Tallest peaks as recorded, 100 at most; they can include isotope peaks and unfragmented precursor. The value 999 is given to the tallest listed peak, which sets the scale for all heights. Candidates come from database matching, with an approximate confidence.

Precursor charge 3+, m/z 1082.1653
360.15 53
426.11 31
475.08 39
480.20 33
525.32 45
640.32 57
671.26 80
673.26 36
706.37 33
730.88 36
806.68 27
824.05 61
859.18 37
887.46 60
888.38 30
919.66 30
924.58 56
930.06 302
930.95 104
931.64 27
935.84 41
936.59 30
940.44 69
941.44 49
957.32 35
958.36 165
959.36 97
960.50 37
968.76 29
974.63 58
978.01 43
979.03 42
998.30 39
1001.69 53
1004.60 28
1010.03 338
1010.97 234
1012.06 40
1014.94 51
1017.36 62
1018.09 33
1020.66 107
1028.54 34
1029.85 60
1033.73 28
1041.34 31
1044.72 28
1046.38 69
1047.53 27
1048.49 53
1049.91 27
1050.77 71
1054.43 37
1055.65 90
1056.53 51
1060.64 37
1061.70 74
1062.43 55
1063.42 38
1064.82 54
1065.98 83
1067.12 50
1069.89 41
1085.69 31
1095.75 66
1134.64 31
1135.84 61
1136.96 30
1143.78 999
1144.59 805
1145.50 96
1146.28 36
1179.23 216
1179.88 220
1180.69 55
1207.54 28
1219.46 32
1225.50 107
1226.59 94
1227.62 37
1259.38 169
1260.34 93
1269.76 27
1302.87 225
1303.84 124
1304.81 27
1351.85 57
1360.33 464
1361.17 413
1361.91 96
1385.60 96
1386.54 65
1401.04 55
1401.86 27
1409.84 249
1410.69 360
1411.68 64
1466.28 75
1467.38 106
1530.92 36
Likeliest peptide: ALGALVDSC[+57.0215]APGLC[+57.0215]PDWDSWDASKPVN[+0.9840]NAR as its M+1 isotope
Probability correct: 70%
Also possible: ALGALVDSC[+57.0215]APGLC[+57.0215]PDWDSWDASKPVNN[+0.9840]AR as its M+1 isotope (prob. 15%); none of these (prob. 15%)
Neutral mass: 3243.474 Da (M+1 peak)
What each peak is under the best match: 360.15 is y(3), 475.08 is y(4), 671.26 is y(6), 957.32 is y(9), 930.06 is y(16)²⁺, 1010.03 is y(17)²⁺, 1179.23 is y(21)²⁺, 1259.38 is y(22)²⁺, 1302.87 is y(23)²⁺, 1360.33 is y(24)²⁺, 1409.84 is y(25)²⁺, 1466.28 is y(26)²⁺, 1020.66 is y(28)³⁺, 426.11 is b(5), 525.32 is b(6), 640.32 is b(7), 887.46 is b(9), 958.36 is b(10), 1225.50 is b(13), 1385.60 is b(14), 1179.88 is b(22)²⁺, 1054.43 is y(10)-H2O, 1207.54 is b(13)-H2O, 1143.78 is y(20)²⁺ or b(21)²⁺, 888.38 is b(9) 13C, 959.36 is b(10) 13C, 1226.59 is b(13) 13C, 1386.54 is b(14) 13C

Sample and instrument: The sample was digested using trypsin. How were the ions fragmented? By CID. Expect fragment mass errors of up to 0.5 m/z.